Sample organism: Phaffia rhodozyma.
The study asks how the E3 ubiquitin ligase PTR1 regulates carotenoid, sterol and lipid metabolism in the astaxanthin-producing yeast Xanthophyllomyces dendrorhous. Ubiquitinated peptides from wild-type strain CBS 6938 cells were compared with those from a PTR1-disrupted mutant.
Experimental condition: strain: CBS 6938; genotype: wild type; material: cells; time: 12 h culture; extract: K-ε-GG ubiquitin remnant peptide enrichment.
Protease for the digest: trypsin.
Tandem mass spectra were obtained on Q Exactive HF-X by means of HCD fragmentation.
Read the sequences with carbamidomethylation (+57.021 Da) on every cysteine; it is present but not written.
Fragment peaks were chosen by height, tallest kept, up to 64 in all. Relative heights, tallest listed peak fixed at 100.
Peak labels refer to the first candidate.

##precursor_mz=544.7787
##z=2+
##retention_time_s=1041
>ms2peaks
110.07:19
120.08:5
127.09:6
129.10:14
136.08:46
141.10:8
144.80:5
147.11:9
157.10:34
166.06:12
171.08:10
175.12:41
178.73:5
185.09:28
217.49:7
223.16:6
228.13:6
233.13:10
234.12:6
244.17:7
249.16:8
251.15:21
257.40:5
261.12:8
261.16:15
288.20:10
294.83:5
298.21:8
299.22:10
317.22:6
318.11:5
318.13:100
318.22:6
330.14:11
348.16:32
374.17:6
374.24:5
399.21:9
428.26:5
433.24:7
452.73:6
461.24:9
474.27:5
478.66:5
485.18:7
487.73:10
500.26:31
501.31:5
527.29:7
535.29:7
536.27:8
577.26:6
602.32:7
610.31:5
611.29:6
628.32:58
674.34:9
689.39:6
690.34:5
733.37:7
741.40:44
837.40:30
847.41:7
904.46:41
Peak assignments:
y1 175.12
y3 399.21
y4 500.26
y5 628.32
y6 741.40
y7 904.46
y7^2 452.73
b2 185.09
b3 348.16
b4 461.24
b6 690.34
y5-H2O 610.31
y5-NH3 611.29
b3-H2O 330.14
a2 157.10
a4 433.24
precursor-NH3^2 536.27
int(PY-CO) 233.13
int(PY) 261.12
immonium H 110.07
immonium Y 136.08
Peptide call: SPYLQTSHR
Posterior probability: 0.99
Other possibilities: -
Calculated monoisotopic mass: 1087.5411 Da
Intensity explained: 51%
Backbone bonds with an ion: 6 of 8
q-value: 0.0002
Source protein: Tubulin gamma chain (A0A0F7SNK7)
Protein positions: 365-373
Precursor neutral mass: 1087.543 Da
Order taken from the database: S1-P2, S7-H8